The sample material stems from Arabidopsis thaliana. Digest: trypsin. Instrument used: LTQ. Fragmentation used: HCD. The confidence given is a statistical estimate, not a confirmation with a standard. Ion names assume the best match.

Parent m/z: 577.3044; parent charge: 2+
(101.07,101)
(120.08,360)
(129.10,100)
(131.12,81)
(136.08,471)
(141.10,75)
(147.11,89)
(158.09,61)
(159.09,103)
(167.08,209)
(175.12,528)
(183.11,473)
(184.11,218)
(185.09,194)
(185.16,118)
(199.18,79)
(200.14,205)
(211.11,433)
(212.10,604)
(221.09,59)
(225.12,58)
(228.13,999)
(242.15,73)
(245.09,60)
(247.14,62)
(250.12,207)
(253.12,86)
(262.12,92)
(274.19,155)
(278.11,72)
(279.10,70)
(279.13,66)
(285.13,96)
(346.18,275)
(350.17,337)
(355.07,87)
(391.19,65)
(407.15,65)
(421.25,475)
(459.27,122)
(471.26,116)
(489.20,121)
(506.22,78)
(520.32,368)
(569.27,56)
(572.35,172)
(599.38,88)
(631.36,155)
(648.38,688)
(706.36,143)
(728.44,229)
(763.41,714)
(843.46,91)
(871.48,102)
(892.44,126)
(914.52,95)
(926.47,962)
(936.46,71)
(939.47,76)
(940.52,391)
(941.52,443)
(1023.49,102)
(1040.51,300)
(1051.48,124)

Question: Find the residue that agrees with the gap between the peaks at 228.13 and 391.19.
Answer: The gap equals 163.06 and corresponds to tyrosine (Y), which has a residue mass of 163.06.

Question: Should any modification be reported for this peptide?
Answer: The answer is no.

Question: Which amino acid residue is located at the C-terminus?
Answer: Arginine, i.e. R.

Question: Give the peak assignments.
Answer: y1 +R at 175.12, y2 +V at 274.19, y3 +F at 421.25, y4 +V at 520.32, y5 +Q at 648.38, y6 +D at 763.41, y7 +Y at 926.47, y8 +N at 1040.51, b2 +LN at 228.13, b3 +Y at 391.19, b4 +D at 506.22, y1-NH3 at 158.09, y5-NH3 at 631.36, y8-NH3 at 1023.49, b2-NH3 at 211.11, b4-NH3 at 489.20, a2 at 200.14, int VF at 247.14, int NY-CO at 250.12, int NY at 278.11, int YD at 279.10, int YDQ at 407.15, Q immonium at 101.07, F immonium at 120.08, Y immonium at 136.08

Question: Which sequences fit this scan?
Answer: LNYDQVFVR (very high, 99%)

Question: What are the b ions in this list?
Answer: b2, b3 and b4.

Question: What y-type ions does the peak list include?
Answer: y1, y2, y3, y4, y5, y6, y7 and y8.

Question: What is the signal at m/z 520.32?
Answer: The peak at m/z 520.32 is the ion y4, which here means the last 4 residues (VFVR), charge 1+.